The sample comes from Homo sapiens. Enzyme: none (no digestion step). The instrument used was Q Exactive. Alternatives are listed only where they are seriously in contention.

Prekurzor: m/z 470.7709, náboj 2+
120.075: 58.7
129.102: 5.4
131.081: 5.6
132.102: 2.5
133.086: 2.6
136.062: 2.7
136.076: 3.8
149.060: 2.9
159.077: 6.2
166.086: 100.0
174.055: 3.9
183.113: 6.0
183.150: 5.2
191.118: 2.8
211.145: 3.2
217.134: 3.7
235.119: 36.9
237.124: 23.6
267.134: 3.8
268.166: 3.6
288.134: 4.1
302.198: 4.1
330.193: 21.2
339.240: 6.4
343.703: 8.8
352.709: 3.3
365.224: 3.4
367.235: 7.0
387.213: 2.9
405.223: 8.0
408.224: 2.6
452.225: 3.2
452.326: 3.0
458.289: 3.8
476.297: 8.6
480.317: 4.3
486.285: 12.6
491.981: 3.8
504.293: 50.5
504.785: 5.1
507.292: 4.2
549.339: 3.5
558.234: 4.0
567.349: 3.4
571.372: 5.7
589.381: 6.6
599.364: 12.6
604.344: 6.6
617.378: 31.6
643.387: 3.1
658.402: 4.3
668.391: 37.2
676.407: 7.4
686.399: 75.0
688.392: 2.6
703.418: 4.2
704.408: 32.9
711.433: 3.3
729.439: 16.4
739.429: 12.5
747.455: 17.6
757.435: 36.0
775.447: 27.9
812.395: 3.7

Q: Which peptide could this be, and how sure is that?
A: HPLGVLSAF (0.99)

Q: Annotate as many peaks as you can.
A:
y1: 166.086
y2: 237.124
b2: 235.119
b4: 405.223
b5: 504.293
b6: 617.378
b7: 704.408
b7++: 352.709
b8: 775.447
b3-H2O: 330.193
b4-H2O: 387.213
b5-H2O: 486.285
b6-H2O: 599.364
b7-H2O: 686.399
b7-H2O++: 343.703
b8-H2O: 757.435
a5: 476.297
a6: 589.381
a8: 747.455
int SA-CO: 131.081
int SA: 159.077
int PL-CO: 183.150
int PL: 211.145
int PLG: 268.166
int PLGV: 367.235
int PLGVL: 480.317
int PLGVLS: 567.349

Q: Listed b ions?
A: b2, b4, b5, b6, b7 and b8.